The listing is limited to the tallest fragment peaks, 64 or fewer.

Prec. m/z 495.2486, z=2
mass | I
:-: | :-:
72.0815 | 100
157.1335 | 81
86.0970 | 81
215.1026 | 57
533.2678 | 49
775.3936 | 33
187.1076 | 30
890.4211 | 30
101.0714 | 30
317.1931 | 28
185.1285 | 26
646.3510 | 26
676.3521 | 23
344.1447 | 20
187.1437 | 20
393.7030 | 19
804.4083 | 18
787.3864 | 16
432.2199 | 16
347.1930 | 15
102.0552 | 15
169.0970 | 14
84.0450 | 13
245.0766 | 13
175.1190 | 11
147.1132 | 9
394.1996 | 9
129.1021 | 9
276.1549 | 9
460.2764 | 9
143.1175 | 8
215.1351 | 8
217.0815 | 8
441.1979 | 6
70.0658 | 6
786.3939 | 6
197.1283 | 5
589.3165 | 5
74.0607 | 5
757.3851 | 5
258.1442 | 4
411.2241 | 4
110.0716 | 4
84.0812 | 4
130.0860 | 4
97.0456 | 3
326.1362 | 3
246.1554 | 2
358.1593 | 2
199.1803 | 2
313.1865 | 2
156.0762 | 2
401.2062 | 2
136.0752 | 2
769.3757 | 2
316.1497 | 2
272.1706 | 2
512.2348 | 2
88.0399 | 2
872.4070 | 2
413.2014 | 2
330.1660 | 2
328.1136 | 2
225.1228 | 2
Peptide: VDELTDAAR (prob. 0.99)
Modifications: none
Elemental formula: C40H68N12O17
Precursor error: +0.1 ppm
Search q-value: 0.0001
Source protein: Axoneme-associated protein GASP-180 (GL50803_0061565, A0A644EY22)
Organism: Giardia intestinalis
Explained peaks: imm V at 72.0815, imm T at 74.0607, imm E-H2O at 84.0450, imm L/I at 86.0970, imm D at 88.0399, imm E at 102.0552, y1 at 175.1190, a2 at 187.1076, b2 at 215.1026, TD internal at 217.0815, DE internal at 245.0766, y2 at 246.1554, a3 at 316.1497, y3 at 317.1931, b3-H2O at 326.1362, LTD internal at 330.1660, b3 at 344.1447, DEL internal at 358.1593, LTDA internal at 401.2062, y4 at 432.2199, y5 at 533.2678, y6 at 646.3510, y7-H2O at 757.3851, y7 at 775.3936, y8-H2O at 872.4070, y8 at 890.4211
Apparently also in the isolation window: ALQSELAEK (2+), giving y1 at 147.1132, b2 at 185.1285, y2 at 276.1549, b3 at 313.1865, y3 at 347.1930, y4 at 460.2764, y5 at 589.3165, y6 at 676.3521, y7 at 804.4083

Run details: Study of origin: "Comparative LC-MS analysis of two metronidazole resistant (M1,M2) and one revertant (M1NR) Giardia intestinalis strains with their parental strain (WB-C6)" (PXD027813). The sample derives from Giardia lamblia ATCC 50803. Sample conditions: material: trophozoite cells; medium: TYI-S-33; strain: WB-C6; genotype: parental, metronidazole sensitive. Cleavage enzyme: trypsin. Fragmentation by HCD; spectra measured on Q Exactive Plus.